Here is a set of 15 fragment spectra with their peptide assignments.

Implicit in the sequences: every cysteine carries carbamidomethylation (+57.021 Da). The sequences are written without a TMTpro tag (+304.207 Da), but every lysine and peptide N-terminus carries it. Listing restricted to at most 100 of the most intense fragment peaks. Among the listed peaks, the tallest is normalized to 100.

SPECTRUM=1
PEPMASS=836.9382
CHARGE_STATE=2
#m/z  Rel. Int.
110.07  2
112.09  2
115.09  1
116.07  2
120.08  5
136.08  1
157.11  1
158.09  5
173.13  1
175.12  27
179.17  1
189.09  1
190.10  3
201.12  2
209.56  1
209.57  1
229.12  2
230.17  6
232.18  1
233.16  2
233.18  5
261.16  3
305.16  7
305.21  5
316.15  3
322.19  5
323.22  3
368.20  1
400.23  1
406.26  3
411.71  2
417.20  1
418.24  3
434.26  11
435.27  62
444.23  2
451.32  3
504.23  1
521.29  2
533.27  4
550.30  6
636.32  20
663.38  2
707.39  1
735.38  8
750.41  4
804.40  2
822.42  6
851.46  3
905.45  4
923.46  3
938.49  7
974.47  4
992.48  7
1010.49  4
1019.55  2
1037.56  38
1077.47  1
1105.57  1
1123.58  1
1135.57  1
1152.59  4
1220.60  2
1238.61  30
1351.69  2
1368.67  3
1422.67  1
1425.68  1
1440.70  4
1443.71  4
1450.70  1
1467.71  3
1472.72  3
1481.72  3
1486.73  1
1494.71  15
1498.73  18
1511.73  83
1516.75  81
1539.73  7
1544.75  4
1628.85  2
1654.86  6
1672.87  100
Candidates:
1. ESDVSTSIDLFR (confident, 99%)
Fragment matches:
ion	m/z
immonium R-NH3	112.09
immonium F	120.08
y1-H2O	157.11
y1-NH3	158.09
internal-SI-CO	173.13
y1	175.12
internal-ST	189.09
internal-SI	201.12
internal-ID	229.12
internal-LF-CO	233.16
internal-LF	261.16
y2-NH3	305.16
tag ion	305.21
internal-SID	316.15
y2	322.19
a1	406.26
internal-TSID	417.20
y3-NH3	418.24
b1	434.26
y3	435.27
b2	521.29
y4-NH3	533.27
y4	550.30
b3	636.32
y5	663.38
a4	707.39
b4	735.38
y6	750.41
b5-H2O	804.40
b5	822.42
y7	851.46
b6-H2O	905.45
b6	923.46
y8	938.49
b7-H2O	992.48
b7	1010.49
y9-H2O	1019.55
y9	1037.56
b8-H2O	1105.57
b8	1123.58
y10-NH3	1135.57
y10	1152.59
b9-H2O	1220.60
b9	1238.61
b10	1351.69
prec	1672.87

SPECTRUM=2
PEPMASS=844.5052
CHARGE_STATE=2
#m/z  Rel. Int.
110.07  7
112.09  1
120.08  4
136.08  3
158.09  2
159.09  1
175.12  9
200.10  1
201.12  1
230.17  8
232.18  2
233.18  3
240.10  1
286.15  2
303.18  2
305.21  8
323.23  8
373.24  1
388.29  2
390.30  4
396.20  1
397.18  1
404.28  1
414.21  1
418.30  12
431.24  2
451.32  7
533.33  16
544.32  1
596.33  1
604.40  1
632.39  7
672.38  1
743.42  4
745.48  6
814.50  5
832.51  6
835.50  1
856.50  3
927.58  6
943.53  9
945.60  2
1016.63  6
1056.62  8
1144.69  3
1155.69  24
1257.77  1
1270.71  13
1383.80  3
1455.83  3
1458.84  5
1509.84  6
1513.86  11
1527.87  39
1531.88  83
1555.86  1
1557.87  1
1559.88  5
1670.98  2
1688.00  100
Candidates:
1. LDVLSLAQLQQR (confident, 99%)
Fragment matches:
ion	m/z
immonium R-NH3	112.09
y1-NH3	158.09
y1	175.12
y2-NH3	286.15
y2	303.18
tag ion	305.21
a1	390.30
y3-NH3	414.21
b1	418.30
y3	431.24
b2	533.33
y4	544.32
a3	604.40
b3	632.39
y5	672.38
y6	743.42
b4	745.48
b5-H2O	814.50
b5	832.51
prec-H2O++	835.50
y7	856.50
b6-H2O	927.58
y8	943.53
b6	945.60
b7	1016.63
y9	1056.62
b8	1144.69
y10	1155.69
b9	1257.77
y11	1270.71
prec	1688.00

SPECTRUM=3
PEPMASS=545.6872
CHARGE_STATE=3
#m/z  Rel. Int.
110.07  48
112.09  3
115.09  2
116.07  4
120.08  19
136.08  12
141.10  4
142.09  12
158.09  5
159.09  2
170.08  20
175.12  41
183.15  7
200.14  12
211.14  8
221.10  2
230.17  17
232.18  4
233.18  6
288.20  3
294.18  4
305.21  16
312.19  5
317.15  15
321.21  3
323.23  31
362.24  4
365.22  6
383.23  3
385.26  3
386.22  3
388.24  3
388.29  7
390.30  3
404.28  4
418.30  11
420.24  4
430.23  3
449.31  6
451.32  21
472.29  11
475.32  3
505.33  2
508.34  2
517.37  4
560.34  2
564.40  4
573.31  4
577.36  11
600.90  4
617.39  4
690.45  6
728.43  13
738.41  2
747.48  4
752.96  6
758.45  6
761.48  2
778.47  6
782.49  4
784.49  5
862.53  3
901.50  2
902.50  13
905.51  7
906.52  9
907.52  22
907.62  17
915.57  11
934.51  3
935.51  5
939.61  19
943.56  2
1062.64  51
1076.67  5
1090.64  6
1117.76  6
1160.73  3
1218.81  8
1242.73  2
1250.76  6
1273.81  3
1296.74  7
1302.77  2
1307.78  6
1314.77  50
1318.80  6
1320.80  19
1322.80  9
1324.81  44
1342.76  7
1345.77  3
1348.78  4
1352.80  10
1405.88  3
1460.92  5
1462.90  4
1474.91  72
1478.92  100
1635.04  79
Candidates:
1. GIKPITLER (fairly confident, 90%)
Fragment matches:
ion	m/z
immonium R-NH3	112.09
y1-NH3	158.09
y1	175.12
tag ion	305.21
b1	362.24
b2	475.32
b6-H2O++	600.90
y6	728.43
b3	907.62
b5	1117.76
y7	1160.73
b6	1218.81
y8	1273.81
b8	1460.92
prec	1635.04

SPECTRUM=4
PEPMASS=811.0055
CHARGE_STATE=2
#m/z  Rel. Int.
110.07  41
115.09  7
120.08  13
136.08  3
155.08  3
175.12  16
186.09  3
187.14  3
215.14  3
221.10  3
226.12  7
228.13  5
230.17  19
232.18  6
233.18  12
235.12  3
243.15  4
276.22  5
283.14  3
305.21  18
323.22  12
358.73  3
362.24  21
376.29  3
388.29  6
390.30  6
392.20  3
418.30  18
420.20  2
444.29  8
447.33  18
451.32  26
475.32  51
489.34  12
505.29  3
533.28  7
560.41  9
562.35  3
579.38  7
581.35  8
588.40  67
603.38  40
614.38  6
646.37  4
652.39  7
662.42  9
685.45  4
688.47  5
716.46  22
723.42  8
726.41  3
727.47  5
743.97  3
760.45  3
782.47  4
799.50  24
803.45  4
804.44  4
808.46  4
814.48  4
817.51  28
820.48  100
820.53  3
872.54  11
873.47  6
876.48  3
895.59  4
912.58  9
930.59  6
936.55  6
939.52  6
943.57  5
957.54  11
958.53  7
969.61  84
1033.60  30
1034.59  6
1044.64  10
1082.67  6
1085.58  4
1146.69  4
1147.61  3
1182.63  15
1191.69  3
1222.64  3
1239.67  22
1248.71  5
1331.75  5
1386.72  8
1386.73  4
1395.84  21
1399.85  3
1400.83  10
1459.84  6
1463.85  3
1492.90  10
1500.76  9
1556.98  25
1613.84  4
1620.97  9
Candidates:
1. GILPPLM[+15.9949]QK (confident, 99%)
Fragment matches:
ion	m/z
tag ion	305.21
b1	362.24
a2	447.33
y1	451.32
b2	475.32
a3	560.41
y2-NH3	562.35
y2	579.38
b3	588.40
y3-CH4SO	662.42
b4	685.45
y3	726.41
b6	895.59
y5	936.55
y6-CH4SO	969.61
y6	1033.60
y7	1146.69

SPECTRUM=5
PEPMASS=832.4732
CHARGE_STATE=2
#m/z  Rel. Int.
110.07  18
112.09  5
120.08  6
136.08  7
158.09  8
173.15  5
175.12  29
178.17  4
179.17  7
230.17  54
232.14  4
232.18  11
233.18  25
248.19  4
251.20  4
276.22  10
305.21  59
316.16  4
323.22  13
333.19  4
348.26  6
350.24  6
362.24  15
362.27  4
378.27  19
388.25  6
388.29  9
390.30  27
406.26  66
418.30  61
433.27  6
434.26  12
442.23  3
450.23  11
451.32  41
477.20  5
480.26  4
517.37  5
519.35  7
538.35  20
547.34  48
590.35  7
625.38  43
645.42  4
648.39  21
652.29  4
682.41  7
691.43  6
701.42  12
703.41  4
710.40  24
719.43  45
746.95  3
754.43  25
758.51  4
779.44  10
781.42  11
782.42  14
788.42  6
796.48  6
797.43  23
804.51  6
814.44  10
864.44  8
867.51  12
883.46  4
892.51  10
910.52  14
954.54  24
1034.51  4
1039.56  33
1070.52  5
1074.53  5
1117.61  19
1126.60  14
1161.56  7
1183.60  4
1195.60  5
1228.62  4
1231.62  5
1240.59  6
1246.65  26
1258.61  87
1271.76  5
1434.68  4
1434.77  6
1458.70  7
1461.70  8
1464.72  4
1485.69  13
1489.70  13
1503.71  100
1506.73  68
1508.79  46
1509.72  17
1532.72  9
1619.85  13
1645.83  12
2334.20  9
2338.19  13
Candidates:
1. IEYSLESSK (confident, 99%)
Fragment matches:
ion	m/z
immonium Y	136.08
tag ion	305.21
a1	390.30
b1	418.30
y5++	434.26
y1	451.32
a2	519.35
y2	538.35
b2	547.34
y3	625.38
a3	682.41
b3	710.40
y4	754.43
b4	797.43
y5	867.51
b5-H2O	892.51
b5	910.52
y6	954.54
b6	1039.56
y7	1117.61
b7	1126.60
y8	1246.65

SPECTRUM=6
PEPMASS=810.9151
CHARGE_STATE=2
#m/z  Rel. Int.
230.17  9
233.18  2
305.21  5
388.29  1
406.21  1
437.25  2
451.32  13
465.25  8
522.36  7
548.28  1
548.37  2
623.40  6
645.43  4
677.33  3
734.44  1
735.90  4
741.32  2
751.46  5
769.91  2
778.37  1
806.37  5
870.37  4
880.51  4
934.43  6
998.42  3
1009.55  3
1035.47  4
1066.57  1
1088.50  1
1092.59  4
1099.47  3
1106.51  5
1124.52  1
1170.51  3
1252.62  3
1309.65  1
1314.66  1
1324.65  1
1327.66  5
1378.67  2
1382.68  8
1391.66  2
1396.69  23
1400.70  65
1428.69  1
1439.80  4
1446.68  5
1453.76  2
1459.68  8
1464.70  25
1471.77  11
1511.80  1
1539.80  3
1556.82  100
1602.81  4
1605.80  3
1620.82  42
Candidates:
1. CM[+15.9949]EEQTAK (fairly confident, 90%)
Fragment matches:
ion	m/z
tag ion	305.21
a1	437.25
y1	451.32
b1	465.25
y2	522.36
b2-CH4SO	548.28
y3	623.40
b3-CH4SO	677.33
y4-NH3	734.44
b3	741.32
y4	751.46
b4-CH4SO	806.37
b4	870.37
y5	880.51
b5-CH4SO	934.43
b5	998.42
y6	1009.55
b6-CH4SO	1035.47
y7-CH4SO	1092.59
b6	1099.47
b7-CH4SO	1106.51
b7	1170.51
prec	1620.82

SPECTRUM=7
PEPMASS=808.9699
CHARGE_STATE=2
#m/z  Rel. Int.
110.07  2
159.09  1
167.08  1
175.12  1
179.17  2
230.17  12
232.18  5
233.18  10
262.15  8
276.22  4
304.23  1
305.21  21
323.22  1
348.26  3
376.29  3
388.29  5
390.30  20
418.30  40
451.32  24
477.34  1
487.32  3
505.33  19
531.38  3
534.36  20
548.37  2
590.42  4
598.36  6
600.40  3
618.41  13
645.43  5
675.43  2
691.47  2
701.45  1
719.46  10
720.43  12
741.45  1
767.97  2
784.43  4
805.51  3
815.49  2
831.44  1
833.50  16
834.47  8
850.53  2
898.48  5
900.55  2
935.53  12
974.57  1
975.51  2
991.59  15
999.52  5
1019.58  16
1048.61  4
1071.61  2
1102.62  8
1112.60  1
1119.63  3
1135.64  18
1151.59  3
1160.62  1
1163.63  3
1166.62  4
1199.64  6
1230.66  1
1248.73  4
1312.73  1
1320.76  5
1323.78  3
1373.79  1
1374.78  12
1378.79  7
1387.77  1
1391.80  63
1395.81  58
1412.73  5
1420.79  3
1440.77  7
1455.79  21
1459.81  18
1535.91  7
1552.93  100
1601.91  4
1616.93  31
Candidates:
1. ISLTNWM[+15.9949]K (confident, 99%)
Fragment matches:
ion	m/z
immonium W	159.09
tag ion	305.21
a1	390.30
b1	418.30
y1	451.32
a2	477.34
b2-H2O	487.32
b2	505.33
y2-CH4SO	534.36
a3	590.42
y2	598.36
b3-H2O	600.40
b3	618.41
a4	691.47
b4-H2O	701.45
b4	719.46
y3-CH4SO	720.43
y3	784.43
a5	805.51
b5-H2O	815.49
b5	833.50
y4-CH4SO	834.47
y4	898.48
y5-CH4SO	935.53
a6	991.59
y5	999.52
b6	1019.58
y6-CH4SO	1048.61
b7-CH4SO	1102.62
y6	1112.60
y7-CH4SO	1135.64
b7	1166.62
y7	1199.64
prec	1616.93

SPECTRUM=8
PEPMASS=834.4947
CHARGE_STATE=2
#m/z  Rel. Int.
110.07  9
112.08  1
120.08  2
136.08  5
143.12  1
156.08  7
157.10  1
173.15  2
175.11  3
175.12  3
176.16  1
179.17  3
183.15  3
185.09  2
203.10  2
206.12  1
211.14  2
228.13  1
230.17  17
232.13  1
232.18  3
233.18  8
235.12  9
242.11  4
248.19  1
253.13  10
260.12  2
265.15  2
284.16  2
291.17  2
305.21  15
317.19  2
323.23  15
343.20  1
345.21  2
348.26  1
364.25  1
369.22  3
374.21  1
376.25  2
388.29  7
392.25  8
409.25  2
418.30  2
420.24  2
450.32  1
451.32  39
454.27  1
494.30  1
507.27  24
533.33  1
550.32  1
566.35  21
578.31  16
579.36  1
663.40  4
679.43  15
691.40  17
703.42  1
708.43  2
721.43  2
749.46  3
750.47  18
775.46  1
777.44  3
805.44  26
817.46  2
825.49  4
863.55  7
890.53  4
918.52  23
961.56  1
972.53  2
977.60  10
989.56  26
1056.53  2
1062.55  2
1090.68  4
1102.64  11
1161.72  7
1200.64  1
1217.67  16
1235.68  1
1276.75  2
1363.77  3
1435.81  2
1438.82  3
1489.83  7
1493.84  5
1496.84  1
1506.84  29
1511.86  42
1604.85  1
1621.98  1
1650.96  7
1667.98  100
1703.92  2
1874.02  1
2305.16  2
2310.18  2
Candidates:
1. SDALNLAIDK (confident, 99%)
Fragment matches:
ion	m/z
internal-LN	228.13
tag ion	305.21
a1	364.25
b1	392.25
y1	451.32
b2	507.27
a3	550.32
y2	566.35
b3	578.31
a4	663.40
y3	679.43
b4	691.40
y4	750.47
a5	777.44
b5	805.44
prec-H2O++	825.49
y5	863.55
a6	890.53
b6	918.52
a7	961.56
b7-NH3	972.53
y6	977.60
b7	989.56
y7	1090.68
b8	1102.64
y8	1161.72
b9-NH3	1200.64
b9	1217.67
y9	1276.75
prec	1667.98

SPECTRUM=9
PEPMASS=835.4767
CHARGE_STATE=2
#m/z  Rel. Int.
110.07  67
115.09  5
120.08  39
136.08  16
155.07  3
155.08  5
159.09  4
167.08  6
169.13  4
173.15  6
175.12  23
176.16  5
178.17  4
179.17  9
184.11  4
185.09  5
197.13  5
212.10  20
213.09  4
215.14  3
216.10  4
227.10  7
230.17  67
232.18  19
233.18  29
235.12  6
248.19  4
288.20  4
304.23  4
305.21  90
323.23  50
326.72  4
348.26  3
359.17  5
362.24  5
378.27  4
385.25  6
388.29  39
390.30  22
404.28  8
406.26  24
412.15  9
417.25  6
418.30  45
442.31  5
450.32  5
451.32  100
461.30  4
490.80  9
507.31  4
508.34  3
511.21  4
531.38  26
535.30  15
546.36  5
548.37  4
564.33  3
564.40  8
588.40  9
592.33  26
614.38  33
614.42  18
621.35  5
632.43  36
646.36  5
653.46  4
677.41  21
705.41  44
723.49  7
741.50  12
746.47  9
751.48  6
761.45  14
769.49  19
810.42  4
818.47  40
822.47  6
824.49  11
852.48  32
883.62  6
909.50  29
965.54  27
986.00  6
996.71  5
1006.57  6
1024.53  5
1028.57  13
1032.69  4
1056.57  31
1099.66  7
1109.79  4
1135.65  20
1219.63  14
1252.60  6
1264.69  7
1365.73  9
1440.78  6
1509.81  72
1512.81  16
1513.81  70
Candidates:
1. TEGLFGFYK (confident, 99%)
Fragment matches:
ion	m/z
immonium F	120.08
immonium Y	136.08
tag ion	305.21
a1	378.27
b1	406.26
y1	451.32
a2	507.31
b2	535.30
a3	564.33
b3	592.33
y2	614.38
a4	677.41
b4	705.41
y3	761.45
y4	818.47
a5	824.49
b5	852.48
b6	909.50
y5	965.54
a7	1028.57
b7	1056.57
y7	1135.65
b8	1219.63
y8	1264.69

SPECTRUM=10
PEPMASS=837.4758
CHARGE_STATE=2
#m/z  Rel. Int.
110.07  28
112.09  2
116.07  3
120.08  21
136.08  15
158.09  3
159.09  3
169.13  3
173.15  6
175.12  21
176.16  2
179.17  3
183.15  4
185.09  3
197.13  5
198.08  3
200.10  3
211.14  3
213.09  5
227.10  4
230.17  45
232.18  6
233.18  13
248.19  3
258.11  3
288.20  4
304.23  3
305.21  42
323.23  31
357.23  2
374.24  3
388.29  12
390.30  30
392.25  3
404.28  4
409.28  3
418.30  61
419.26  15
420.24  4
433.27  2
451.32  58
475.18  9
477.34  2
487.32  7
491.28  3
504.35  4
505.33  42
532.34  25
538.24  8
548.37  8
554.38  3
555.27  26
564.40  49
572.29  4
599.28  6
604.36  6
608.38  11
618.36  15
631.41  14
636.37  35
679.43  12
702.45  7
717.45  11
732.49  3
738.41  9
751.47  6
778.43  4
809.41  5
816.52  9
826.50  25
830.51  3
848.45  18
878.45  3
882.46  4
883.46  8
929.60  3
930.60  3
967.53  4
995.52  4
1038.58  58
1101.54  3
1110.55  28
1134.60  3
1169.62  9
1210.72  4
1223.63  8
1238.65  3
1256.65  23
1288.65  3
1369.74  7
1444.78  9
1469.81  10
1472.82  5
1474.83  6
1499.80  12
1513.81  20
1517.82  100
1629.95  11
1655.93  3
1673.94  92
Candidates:
1. ISMPDFDLK (confident, 99%)
Fragment matches:
ion	m/z
immonium F	120.08
tag ion	305.21
a1	390.30
b1	418.30
y1	451.32
internal-PDFD	475.18
a2	477.34
b2-H2O	487.32
b2	505.33
y2	564.40
a3	608.38
b3-H2O	618.36
b3	636.37
y3	679.43
y4	826.50
b5	848.45
a6	967.53
b6	995.52
y6	1038.58
b7	1110.55
y7	1169.62
b8	1223.63
y8-H2O	1238.65
y8	1256.65
prec	1673.94

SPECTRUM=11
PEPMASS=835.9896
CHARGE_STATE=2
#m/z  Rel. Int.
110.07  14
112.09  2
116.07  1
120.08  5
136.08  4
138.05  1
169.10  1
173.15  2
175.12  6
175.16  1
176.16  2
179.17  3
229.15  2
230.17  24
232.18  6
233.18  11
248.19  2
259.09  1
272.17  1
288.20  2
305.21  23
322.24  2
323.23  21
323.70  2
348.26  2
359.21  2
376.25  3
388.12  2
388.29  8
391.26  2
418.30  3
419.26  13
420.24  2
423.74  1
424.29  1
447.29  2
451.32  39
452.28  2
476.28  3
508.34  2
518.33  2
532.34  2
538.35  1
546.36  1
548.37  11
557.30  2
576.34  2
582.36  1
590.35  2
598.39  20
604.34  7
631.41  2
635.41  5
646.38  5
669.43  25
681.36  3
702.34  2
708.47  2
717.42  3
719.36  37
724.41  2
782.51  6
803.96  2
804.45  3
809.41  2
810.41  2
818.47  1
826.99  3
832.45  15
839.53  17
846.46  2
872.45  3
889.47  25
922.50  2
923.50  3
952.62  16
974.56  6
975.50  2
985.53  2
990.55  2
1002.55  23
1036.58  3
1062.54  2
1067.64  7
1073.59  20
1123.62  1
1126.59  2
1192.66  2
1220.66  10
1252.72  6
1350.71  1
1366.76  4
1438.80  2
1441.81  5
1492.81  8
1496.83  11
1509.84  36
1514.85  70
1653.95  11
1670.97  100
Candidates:
1. NGQDLGIAFK (confident, 99%)
Fragment matches:
ion	m/z
immonium F	120.08
tag ion	305.21
a1	391.26
b1	419.26
y1	451.32
b2	476.28
a3	576.34
y2	598.39
b3	604.34
y3	669.43
b4-NH3	702.34
b4	719.36
y4	782.51
prec-H2O++	826.99
b5	832.45
y5	839.53
b6-NH3	872.45
b6	889.47
y6	952.62
a7	974.56
b7-NH3	985.53
b7	1002.55
y7	1067.64
b8	1073.59
a9	1192.66
b9	1220.66
y9	1252.72
prec	1670.97

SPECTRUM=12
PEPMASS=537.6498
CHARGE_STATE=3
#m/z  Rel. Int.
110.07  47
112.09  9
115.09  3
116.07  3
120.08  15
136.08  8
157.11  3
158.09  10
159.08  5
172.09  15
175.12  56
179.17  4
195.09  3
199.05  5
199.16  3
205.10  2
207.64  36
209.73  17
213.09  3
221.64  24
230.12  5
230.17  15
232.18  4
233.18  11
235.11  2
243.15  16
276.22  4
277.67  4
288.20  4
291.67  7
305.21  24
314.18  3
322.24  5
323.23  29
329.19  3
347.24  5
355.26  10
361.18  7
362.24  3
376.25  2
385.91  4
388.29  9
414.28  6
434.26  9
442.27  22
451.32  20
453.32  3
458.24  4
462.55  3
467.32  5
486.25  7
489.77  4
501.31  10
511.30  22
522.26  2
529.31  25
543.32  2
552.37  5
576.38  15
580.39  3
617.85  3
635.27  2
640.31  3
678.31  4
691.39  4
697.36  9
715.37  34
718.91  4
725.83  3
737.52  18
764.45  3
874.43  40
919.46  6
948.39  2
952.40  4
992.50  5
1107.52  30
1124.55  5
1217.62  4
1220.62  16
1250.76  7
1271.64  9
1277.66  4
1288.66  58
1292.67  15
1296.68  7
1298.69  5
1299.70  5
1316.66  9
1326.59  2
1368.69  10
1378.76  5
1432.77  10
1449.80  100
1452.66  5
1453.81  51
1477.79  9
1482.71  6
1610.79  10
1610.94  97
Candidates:
1. KPVSTEADR (fairly confident, 90%)
Fragment matches:
ion	m/z
immonium R-NH3	112.09
y1-H2O	157.11
y1-NH3	158.09
y1	175.12
tag ion	305.21
y3	361.18
b3++	467.32
y6	678.31
b8++	718.91
b1	737.52
y8	874.43
b6	1250.76
prec	1610.94

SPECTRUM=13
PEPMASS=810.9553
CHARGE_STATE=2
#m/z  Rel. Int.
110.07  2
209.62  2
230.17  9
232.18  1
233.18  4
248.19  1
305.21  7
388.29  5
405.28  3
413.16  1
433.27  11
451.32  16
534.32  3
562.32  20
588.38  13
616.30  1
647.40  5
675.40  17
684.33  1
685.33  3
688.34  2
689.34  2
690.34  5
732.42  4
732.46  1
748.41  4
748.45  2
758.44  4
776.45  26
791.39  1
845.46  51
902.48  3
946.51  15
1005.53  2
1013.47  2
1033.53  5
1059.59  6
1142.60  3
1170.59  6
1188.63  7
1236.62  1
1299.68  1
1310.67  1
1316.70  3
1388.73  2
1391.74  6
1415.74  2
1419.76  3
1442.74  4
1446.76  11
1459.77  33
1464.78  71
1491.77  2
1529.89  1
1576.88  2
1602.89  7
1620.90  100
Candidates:
1. QEITPCHK (confident, 99%)
Fragment matches:
ion	m/z
immonium H	110.07
tag ion	305.21
a1	405.28
b1	433.27
y1	451.32
a2	534.32
b2	562.32
y2	588.38
a3	647.40
b3	675.40
y3	748.41
a4	748.45
b4-H2O	758.44
b4	776.45
y4	845.46
y5	946.51
a6	1005.53
b6	1033.53
y6	1059.59
a7	1142.60
b7	1170.59
y7	1188.63
prec	1620.90

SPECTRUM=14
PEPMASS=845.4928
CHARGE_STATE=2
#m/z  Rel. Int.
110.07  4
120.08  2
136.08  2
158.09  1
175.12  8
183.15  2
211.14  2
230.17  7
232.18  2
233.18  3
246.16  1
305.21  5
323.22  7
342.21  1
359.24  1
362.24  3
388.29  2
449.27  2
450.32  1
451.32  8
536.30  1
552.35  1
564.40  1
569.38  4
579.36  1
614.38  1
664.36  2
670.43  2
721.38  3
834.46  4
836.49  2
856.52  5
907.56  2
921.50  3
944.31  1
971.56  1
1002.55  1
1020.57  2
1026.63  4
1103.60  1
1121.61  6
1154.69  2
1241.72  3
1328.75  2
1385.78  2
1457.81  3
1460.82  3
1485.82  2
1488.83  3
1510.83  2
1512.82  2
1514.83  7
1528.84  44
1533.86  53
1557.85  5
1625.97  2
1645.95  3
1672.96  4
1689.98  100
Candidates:
1. GSSQGISVTPILAR (confident, 99%)
Fragment matches:
ion	m/z
y1-NH3	158.09
y1	175.12
y2	246.16
tag ion	305.21
y3-NH3	342.21
y3	359.24
b1	362.24
b2	449.27
b3	536.30
y5-NH3	552.35
y5	569.38
b4	664.36
y6	670.43
b5	721.38
b6	834.46
prec-H2O++	836.49
y8	856.52
b7	921.50
b8-H2O	1002.55
b8	1020.57
y10	1026.63
b9-H2O	1103.60
b9	1121.61
y11	1154.69
y12	1241.72
y13	1328.75
prec	1689.98

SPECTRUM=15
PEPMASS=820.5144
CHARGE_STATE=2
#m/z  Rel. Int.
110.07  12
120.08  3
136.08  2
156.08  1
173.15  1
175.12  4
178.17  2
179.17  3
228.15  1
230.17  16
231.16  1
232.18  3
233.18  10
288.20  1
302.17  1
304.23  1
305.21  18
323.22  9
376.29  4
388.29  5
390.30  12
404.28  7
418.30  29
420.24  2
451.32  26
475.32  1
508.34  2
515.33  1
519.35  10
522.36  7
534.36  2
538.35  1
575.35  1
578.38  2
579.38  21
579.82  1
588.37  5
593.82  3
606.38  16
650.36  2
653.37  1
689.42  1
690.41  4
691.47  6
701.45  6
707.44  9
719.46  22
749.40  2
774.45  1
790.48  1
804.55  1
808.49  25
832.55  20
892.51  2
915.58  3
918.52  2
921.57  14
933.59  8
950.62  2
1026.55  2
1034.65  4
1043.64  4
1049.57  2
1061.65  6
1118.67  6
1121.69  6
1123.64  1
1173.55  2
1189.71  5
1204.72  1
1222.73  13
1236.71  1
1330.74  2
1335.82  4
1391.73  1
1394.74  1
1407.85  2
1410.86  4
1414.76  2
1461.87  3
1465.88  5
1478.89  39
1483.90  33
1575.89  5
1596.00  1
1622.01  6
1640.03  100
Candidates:
1. ITSIITQGAK (confident, 99%)
Fragment matches:
ion	m/z
internal-TSI	302.17
tag ion	305.21
a1	390.30
b1	418.30
y1	451.32
b2	519.35
y2	522.36
a3	578.38
y3	579.38
b3-H2O	588.37
b3	606.38
y4-H2O	689.42
y4-NH3	690.41
a4	691.47
b4-H2O	701.45
y4	707.44
b4	719.46
y5-H2O	790.48
a5	804.55
y5	808.49
b5	832.55
b6-H2O	915.58
y6	921.57
b6	933.59
y7	1034.65
b7-H2O	1043.64
b7	1061.65
b8	1118.67
y8	1121.69
b9	1189.71
y9-H2O	1204.72
y9	1222.73
prec	1640.03

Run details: Sample origin: Python bivittatus. The enzyme used for digestion was trypsin. Which instrument? Q Exactive HF-X. Fragment peaks have been charge-reduced to 1+ wherever their charge could be determined.